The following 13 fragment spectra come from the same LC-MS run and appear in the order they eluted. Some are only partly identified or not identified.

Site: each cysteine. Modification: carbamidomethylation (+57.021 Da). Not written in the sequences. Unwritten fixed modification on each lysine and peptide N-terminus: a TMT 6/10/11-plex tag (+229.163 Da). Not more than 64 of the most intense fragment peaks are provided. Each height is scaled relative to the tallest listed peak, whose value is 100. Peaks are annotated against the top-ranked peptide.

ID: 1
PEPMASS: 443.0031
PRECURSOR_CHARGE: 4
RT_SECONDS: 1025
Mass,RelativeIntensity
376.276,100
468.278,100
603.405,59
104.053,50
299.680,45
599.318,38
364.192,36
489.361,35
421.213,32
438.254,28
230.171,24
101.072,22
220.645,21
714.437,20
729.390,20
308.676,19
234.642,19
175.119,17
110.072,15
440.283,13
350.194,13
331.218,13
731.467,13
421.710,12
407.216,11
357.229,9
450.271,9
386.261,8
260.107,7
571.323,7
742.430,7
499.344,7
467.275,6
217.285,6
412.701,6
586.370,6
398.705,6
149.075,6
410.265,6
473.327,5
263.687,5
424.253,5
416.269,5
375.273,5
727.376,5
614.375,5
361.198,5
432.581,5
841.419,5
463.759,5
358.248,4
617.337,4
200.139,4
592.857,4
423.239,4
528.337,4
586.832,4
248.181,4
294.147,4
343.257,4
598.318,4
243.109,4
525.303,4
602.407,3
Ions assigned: 101.072 Imm-Q, 110.072 Imm-H, 175.119 y1, 230.171 whole tag, 358.248 b2 2+, 361.198 y2, 528.337 b6 2+, 592.857 b7 2+
Candidates, best first:
1. KQPSVGESHWR: very likely
Modifications: only the fixed ones
Share of listed intensity explained: 10%

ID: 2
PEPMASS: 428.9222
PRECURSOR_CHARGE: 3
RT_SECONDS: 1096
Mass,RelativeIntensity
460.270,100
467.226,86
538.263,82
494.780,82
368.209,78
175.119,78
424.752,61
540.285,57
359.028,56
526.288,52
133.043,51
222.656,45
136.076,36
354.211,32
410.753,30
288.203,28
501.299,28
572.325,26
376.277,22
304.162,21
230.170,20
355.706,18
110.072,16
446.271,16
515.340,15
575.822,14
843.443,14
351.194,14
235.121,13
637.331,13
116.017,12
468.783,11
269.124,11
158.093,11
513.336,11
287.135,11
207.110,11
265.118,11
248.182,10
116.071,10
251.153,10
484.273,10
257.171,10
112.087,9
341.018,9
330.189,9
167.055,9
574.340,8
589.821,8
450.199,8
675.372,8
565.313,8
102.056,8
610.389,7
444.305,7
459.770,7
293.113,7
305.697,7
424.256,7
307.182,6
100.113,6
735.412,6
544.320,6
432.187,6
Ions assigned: 110.072 Imm-H, 133.043 Imm-C(cam), 230.170 whole tag, 257.171 y2 2+, 305.697 y3 2+, 376.277 y1, 444.305 b2, 513.336 y2, 515.340 b3, 610.389 y3, 675.372 b4
Candidates, best first:
1. TIACPHK: very likely
Modifications: only the fixed ones
Share of listed intensity explained: 12%
Probably co-isolated: RDPHLACVAYER/4 at m/z 429.73, with 175.119 y1, 304.162 y2, 467.226 y3, 501.299 b2, 538.263 y4, 637.331 y5, 735.412 b4

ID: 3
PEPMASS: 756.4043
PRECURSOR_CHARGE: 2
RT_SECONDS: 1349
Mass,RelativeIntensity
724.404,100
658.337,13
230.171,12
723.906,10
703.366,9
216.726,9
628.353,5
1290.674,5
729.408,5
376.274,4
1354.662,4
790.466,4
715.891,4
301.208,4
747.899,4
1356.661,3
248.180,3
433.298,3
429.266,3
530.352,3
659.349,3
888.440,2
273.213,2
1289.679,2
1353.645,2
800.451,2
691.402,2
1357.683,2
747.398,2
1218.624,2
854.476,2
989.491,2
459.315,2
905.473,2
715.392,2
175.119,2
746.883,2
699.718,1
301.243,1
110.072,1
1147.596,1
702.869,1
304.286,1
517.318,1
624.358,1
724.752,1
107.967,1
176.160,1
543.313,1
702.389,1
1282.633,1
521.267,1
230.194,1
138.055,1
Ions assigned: 230.171 whole tag, 273.213 a1, 301.208 b1, 376.274 y1, 429.266 b2, 459.315 y2-CH4SO, 543.313 b3, 624.358 y3, 658.337 b4, 691.402 y4-CH4SO, 724.404 parent-CH4SO 2+, 747.398 parent-H2O 2+, 747.899 parent-NH3 2+, 790.466 y5-CH4SO, 854.476 y5, 888.440 b6, 989.491 b7, 1147.596 y8-CH4SO
Candidates, best first:
1. AQNDVMTM(ox)K: near certain
Modifications: oxidation on M8
Share of listed intensity explained: 62%

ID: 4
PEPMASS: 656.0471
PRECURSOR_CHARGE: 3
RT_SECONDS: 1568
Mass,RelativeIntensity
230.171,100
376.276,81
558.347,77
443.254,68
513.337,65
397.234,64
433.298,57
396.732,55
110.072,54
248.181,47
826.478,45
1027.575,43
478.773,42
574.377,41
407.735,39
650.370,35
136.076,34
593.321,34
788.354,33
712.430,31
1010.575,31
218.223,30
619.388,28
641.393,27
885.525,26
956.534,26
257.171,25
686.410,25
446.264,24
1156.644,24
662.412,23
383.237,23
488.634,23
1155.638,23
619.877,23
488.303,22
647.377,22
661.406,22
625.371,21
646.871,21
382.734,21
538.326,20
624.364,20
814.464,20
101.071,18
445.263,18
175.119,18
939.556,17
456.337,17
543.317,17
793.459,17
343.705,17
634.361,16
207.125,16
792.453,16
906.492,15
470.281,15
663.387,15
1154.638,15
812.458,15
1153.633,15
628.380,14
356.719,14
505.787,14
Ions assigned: 101.071 Imm-Q, 110.072 Imm-H, 230.171 whole tag, 257.171 y2 2+, 356.719 y4 2+, 376.276 y1, 445.263 b2, 470.281 y6 2+, 513.337 y2, 558.347 b3, 624.364 y3-NH3, 641.393 y3, 650.370 parent-NH3 3+, 686.410 b4, 712.430 y4, 814.464 b5, 826.478 y5, 939.556 y6, 956.534 b7, 1027.575 b8
Candidates, best first:
1. SQLQQAAALNAQHK: near certain
Modifications: only the fixed ones
Share of listed intensity explained: 39%

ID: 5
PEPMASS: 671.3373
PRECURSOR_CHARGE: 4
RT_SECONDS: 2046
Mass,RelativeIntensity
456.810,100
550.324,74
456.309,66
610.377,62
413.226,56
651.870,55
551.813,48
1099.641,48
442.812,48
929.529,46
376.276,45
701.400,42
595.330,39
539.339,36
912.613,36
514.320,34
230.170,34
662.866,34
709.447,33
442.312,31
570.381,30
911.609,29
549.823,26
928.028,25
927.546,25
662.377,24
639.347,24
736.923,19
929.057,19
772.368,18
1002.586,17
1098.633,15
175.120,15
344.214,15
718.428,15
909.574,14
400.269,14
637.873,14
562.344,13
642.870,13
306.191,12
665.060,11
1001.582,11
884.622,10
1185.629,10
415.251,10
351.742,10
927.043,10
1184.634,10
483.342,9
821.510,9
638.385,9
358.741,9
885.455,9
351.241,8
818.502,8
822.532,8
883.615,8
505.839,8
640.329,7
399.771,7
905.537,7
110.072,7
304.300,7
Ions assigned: 110.072 Imm-H, 175.120 y1, 230.170 whole tag, 415.251 b2, 514.320 b3, 821.510 b6
Candidates, best first:
1. GQVPPLVTTECM(ox)IQDQGHSSPR: toss-up
Probably co-isolated: KNPLPPSVGVADK/3 at m/z 670.42, with 376.276 y1, 562.344 y3, 718.428 y5, 911.609 b4, 1001.582 y8, 1098.633 y9

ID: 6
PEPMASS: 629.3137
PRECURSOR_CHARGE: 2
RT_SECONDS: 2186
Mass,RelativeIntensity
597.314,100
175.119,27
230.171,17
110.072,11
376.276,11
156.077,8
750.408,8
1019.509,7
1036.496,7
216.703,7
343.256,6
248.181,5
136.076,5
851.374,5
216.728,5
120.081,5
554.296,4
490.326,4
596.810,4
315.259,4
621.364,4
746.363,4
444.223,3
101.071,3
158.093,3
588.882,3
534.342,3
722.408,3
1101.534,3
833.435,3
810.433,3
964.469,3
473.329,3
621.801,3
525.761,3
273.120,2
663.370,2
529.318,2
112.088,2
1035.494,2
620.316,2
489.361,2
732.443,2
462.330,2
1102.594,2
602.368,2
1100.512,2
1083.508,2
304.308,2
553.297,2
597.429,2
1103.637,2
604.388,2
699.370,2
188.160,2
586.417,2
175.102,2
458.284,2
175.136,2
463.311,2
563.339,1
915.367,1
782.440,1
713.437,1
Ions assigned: 112.088 Imm-R-NH3, 120.081 Imm-F, 158.093 y1-NH3, 175.119 y1, 230.171 whole tag, 273.120 y2-NH3, 315.259 a1, 343.256 b1, 444.223 y4-CH4SO, 462.330 a2, 490.326 b2, 597.314 parent-CH4SO 2+, 620.316 parent-H2O 2+, 621.364 b3, 722.408 a4, 750.408 b4, 851.374 y7-CH4SO, 915.367 y7, 1019.509 b7-CH4SO, 1083.508 b7
Candidates, best first:
1. LFMEM(ox)ADR: near certain
Modifications: oxidation on M5
Share of listed intensity explained: 60%

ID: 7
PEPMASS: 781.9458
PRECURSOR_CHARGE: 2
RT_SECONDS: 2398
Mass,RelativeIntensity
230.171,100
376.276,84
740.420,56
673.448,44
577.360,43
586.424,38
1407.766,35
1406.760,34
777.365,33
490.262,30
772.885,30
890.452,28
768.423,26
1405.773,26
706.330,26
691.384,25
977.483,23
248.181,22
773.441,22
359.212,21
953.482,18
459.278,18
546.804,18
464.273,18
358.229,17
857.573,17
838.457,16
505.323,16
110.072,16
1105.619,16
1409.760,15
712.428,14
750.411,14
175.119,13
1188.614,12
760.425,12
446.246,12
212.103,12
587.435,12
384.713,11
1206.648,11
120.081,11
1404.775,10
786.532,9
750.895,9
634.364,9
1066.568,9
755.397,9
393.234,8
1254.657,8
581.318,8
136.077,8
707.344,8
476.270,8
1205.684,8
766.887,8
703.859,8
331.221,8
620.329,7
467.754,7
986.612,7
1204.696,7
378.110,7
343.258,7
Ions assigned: 230.171 whole tag, 331.221 a1, 359.212 b1, 376.276 y1, 446.246 b2, 673.448 y4, 706.330 b4, 773.441 parent-NH3 2+, 777.365 b5, 786.532 y5, 857.573 y6, 890.452 b6, 977.483 b7, 986.612 y7, 1204.696 y9
Candidates, best first:
1. ESMEAISPLK: near certain
Modifications: only the fixed ones
Share of listed intensity explained: 35%

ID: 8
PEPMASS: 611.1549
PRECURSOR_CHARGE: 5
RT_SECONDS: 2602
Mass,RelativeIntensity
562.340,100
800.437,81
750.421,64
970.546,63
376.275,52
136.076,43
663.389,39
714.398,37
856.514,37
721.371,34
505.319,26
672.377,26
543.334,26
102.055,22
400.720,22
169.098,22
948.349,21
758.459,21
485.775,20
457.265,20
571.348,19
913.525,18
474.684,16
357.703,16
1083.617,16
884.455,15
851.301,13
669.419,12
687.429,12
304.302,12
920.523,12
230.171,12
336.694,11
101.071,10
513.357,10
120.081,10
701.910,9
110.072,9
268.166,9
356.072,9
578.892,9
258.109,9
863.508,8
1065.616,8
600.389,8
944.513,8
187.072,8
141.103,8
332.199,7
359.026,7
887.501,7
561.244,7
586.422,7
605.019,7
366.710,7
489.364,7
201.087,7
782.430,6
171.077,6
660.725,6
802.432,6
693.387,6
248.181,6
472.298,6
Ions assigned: 101.071 Imm-Q, 102.055 Imm-E, 110.072 Imm-H, 230.171 whole tag, 376.275 y1, 489.364 y2, 513.357 b3, 571.348 y13 3+, 586.422 y3, 600.389 b4, 669.419 b5-H2O, 687.429 b5, 693.387 y10-NH3 2+, 701.910 y10 2+, 758.459 b6, 856.514 y13 2+, 887.501 b7, 944.513 b8
Candidates, best first:
1. GLLSSAEGEPAVPVLSNHRPPQPLK: very likely
Modifications: only the fixed ones
Share of listed intensity explained: 22%

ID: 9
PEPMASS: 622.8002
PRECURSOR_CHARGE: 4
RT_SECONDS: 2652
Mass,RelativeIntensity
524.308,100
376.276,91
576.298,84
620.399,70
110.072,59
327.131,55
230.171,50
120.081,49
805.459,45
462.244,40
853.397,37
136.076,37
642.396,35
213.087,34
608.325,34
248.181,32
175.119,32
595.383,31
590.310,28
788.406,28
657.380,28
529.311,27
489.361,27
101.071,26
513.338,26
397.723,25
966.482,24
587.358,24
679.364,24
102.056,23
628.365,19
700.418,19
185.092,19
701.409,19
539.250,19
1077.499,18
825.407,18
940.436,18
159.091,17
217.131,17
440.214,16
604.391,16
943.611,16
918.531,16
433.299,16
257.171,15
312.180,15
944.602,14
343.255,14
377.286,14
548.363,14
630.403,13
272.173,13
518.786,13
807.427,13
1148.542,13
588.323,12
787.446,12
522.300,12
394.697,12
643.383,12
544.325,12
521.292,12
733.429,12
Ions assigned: 101.071 Imm-Q, 102.056 Imm-E, 110.072 Imm-H, 120.081 Imm-F, 136.076 Imm-Y, 159.091 Imm-W, 175.119 y1, 230.171 whole tag, 521.292 b3, 522.300 y4, 539.250 y9 2+, 590.310 b4-H2O, 608.325 b4, 679.364 b5, 807.427 b6, 825.407 y7, 940.436 y8, 1077.499 y9, 1148.542 y10
Candidates, best first:
1. SFGSAQEFAWAHDSSEYAIR: near certain
Modifications: only the fixed ones
Share of listed intensity explained: 29%

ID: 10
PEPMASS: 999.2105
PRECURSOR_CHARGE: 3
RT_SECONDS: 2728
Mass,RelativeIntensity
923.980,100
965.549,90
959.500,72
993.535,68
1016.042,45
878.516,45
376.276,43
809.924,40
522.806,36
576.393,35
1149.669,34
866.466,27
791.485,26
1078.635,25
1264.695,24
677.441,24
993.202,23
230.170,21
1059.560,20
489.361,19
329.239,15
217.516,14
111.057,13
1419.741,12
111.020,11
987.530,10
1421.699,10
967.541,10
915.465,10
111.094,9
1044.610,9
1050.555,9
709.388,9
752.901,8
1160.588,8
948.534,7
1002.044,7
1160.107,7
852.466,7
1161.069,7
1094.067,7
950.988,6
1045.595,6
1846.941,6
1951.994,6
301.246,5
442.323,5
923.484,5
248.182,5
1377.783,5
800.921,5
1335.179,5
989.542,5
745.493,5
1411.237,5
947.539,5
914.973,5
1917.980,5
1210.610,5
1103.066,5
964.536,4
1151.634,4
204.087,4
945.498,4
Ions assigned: 230.170 whole tag, 301.246 a1, 329.239 b1, 376.276 y1, 442.323 b2, 489.361 y2, 522.806 b7 2+, 576.393 y3, 677.441 y4, 709.388 b11 2+, 745.493 b4, 752.901 b12 2+, 791.485 y5, 800.921 b13-H2O 2+, 809.924 b13 2+, 866.466 b14 2+, 878.516 y6, 914.973 b15-H2O 2+, 915.465 b15-NH3 2+, 923.980 b15 2+, 947.539 y7-H2O, 950.988 b16-NH3 2+, 959.500 b16 2+, 965.549 y7, 993.202 parent-H2O 3+, 993.535 parent-NH3 3+, 1016.042 b17 2+, 1044.610 b7, 1050.555 b18-H2O 2+, 1059.560 b18 2+, 1078.635 y8, 1094.067 b19-H2O 2+, 1103.066 b19 2+, 1149.669 y9, 1210.610 b21 2+, 1264.695 y10, 1377.783 y11, 1846.941 b15, 1917.980 b16
Candidates, best first:
1. VLFRPSDATNSSNLDALSSNTSLK: near certain
Modifications: only the fixed ones
Share of listed intensity explained: 83%

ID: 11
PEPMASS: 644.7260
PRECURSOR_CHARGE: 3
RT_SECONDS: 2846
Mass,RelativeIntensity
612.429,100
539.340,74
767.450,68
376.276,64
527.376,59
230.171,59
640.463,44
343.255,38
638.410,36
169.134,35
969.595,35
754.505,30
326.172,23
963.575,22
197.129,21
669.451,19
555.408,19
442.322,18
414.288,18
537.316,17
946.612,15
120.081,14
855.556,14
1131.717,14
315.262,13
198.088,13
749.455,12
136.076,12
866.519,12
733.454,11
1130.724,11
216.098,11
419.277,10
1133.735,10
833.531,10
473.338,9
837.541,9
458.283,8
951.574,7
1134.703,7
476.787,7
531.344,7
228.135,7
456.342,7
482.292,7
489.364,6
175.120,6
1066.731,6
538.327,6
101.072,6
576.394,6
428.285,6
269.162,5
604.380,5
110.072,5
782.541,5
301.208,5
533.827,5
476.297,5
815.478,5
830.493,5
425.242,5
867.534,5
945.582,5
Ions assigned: 136.076 Imm-Y, 169.134 int. PV-CO, 197.129 int. PV, 198.088 int. NT-H2O, 216.098 int. NT, 228.135 int. IN, 230.171 whole tag, 301.208 b1, 326.172 int. PVE, 376.276 y1, 414.288 b2, 425.242 int. PVEV, 482.292 y6 2+, 527.376 b3, 539.340 y2, 638.410 y3, 640.463 b4, 754.505 b5, 767.450 y4, 837.541 b6-H2O, 855.556 b6, 866.519 y5, 963.575 y6, 969.595 b7
Candidates, best first:
1. ALIINTNPVEVYK: near certain
Modifications: only the fixed ones
Share of listed intensity explained: 59%

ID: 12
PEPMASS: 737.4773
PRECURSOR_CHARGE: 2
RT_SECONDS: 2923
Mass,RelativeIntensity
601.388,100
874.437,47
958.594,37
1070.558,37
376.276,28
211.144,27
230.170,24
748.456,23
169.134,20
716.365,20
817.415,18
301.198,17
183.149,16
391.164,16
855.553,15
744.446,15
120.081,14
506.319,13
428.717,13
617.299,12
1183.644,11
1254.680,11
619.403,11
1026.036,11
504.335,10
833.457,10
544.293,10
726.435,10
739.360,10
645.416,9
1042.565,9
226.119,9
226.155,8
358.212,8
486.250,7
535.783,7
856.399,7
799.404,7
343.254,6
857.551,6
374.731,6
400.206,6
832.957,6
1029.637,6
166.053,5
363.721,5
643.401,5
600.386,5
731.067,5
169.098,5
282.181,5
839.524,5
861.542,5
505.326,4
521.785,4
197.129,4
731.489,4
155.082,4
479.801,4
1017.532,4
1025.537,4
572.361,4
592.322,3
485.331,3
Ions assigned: 230.170 whole tag, 343.254 b1, 376.276 y1, 506.319 b2, 601.388 b3-H2O, 619.403 b3, 645.416 y4, 855.553 y6
Candidates, best first:
1. IYIPLPTAK: near certain
Modifications: only the fixed ones
Share of listed intensity explained: 26%
Probably co-isolated: EEEVTGPVIAPLFPQK/3 at m/z 738.09, with 504.335 y2, 617.299 b3, 716.365 b4, 748.456 y4, 817.415 b5, 861.542 y5, 874.437 b6, 958.594 y6, 1029.637 y7, 1070.558 b8, 1183.644 b9, 1254.680 b10

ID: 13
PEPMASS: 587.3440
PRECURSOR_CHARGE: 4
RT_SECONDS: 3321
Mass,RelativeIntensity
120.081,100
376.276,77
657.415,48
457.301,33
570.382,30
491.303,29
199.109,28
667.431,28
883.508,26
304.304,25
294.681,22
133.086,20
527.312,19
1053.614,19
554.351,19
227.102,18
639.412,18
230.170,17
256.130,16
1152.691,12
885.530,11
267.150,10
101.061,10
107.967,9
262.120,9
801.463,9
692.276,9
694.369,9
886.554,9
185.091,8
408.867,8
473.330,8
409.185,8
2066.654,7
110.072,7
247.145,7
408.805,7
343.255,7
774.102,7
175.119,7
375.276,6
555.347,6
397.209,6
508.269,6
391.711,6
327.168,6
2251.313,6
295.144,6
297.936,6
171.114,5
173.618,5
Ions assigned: 120.081 Imm-F, 171.114 int. LG, 185.091 int. SP, 199.109 int. PE-CO, 227.102 int. PE, 230.170 whole tag, 247.145 int. VF, 262.120 int. FN, 267.150 int. FF-CO, 294.681 y3 2+, 295.144 int. FF, 376.276 y1, 397.209 int. PELG, 409.185 int. FFN, 457.301 b2, 491.303 y2, 570.382 b3, 657.415 b4, 801.463 y5, 883.508 b6, 1053.614 b8, 1152.691 b9
Candidates, best first:
1. NLISPELGVVFFNVPDK: near certain
Modifications: only the fixed ones
Share of listed intensity explained: 63%

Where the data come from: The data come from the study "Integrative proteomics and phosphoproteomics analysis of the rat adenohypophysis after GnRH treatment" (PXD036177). The biological source of the sample is Rattus norvegicus. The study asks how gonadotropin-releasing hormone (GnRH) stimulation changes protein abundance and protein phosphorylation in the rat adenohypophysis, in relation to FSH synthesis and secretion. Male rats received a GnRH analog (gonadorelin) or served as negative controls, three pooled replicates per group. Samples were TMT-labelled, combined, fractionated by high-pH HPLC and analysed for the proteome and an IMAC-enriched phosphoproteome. Experimental condition: material: adenohypophysis; multiplexed conditions: negative control and GnRH (gonadorelin) treated. Peptides were generated by digestion with trypsin. Peptides were fragmented with HCD and the spectra were recorded on Q Exactive HF.